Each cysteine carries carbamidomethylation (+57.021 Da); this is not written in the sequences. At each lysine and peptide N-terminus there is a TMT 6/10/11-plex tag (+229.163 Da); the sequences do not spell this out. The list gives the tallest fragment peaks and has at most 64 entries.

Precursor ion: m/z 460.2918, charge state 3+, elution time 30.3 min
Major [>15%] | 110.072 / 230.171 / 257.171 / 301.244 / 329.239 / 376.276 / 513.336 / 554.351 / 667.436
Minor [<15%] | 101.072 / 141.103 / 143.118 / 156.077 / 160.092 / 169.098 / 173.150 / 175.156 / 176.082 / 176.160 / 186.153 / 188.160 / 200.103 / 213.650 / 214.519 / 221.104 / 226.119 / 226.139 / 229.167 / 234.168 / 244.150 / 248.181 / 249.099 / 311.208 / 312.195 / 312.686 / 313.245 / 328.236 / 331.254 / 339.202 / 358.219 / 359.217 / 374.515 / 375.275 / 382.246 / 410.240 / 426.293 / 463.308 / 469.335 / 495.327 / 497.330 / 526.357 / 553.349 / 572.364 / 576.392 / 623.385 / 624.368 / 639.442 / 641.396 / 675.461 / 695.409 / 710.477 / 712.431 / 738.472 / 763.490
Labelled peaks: y1 at 376.28, y2 at 513.34, y2^2 at 257.17, y3 at 641.40, y4 at 712.43, b1 at 329.24, b2 at 426.29, b3 at 497.33, b4 at 554.35, b5 at 667.44, b6 at 738.47, y2-H2O at 495.33, y3-H2O at 623.39, y3-NH3 at 624.37, y3-NH3^2 at 312.69, y4-NH3 at 695.41, a1 at 301.24, a3 at 469.34, a4 at 526.36, a5 at 639.44, a6 at 710.48, internal-PA-CO at 141.10, internal-PA at 169.10, internal-AQ at 200.10, internal-PAG at 226.12, internal-PAGL at 339.20, internal-PAGLA at 410.24, imm(Q) at 101.07, imm(H) at 110.07, intact tag at 230.17
Shortlist:
1) VPAGLAQHK (99%)
Formula: C57[13C]8H109N15[15N]2O15
Cleavages seen: 8 of 8
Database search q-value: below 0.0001
Source protein: Decorin (Dcn, P28654)
Position in protein: 279-287
Protein's organism: Mus musculus
Measured neutral mass: 1377.854 Da
Order taken from the database: none

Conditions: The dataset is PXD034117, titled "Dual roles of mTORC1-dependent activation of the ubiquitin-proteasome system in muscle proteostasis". The sample was obtained from Mus musculus. Conditions of this sample: material: skeletal muscle. The proteins underwent trypsin digestion. The mass spectrometer was Q Exactive HF.